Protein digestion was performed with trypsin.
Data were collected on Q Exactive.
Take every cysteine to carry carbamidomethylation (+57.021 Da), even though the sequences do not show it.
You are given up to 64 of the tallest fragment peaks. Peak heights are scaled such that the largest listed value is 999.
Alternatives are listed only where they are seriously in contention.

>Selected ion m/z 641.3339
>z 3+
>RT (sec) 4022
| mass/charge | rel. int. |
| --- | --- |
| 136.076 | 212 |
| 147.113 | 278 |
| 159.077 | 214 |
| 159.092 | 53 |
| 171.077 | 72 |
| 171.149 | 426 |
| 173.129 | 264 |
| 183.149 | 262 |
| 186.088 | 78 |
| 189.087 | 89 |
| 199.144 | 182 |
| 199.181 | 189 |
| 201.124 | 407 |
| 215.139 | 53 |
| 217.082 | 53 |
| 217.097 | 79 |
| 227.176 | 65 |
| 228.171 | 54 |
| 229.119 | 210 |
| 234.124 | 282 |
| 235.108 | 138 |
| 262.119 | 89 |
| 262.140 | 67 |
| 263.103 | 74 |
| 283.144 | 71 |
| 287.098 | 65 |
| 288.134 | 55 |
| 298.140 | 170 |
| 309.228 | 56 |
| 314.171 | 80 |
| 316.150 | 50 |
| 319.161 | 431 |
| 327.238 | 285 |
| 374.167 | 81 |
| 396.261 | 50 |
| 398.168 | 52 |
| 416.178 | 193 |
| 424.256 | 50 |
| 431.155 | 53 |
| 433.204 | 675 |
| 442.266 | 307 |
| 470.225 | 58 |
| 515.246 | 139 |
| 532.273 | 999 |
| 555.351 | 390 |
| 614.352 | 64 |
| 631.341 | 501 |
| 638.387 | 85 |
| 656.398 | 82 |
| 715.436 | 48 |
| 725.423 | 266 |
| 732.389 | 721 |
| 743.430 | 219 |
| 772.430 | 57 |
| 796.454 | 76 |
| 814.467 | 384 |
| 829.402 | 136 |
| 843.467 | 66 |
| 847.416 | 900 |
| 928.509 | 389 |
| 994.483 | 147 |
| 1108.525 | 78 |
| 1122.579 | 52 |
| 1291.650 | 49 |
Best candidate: KVVDLTSANFDTVVNGDK (0.99)
Modified residues: none | Calculated mass: 1920.9793 Da | Mass error: +0.3 ppm | Cleavages seen: 16 of 17 | Cleavage: one end was not made by the enzyme | Residues the ladder does not order: K1-V2
Assignments:
147.113 y1
159.077 internal SA
171.077 internal TS-H2O
171.149 internal VV-CO
173.129 internal TV-CO
186.088 internal AN
189.087 internal TS
199.144 internal VV
201.124 internal TV
215.139 internal LT
217.082 internal DT
228.171 b2
229.119 internal DL
234.124 internal NF-CO
235.108 internal FD-CO
262.119 internal NF
262.140 y2
263.103 internal FD
287.098 internal NGD
298.140 internal DTV-H2O
309.228 b3-H2O
314.171 internal VVD
316.150 internal DTV
319.161 y3
327.238 b3
374.167 internal TSAN
416.178 y4-NH3
424.256 b4-H2O
433.204 y4
442.266 b4
515.246 y5-NH3
532.273 y5
555.351 b5
631.341 y6
638.387 b6-H2O
656.398 b6
715.436 a7
725.423 b7-H2O
732.389 y7
743.430 b7
796.454 b8-H2O
814.467 b8
829.402 y8-H2O
847.416 y8
928.509 b9
994.483 y9
1108.525 y10
1291.650 b12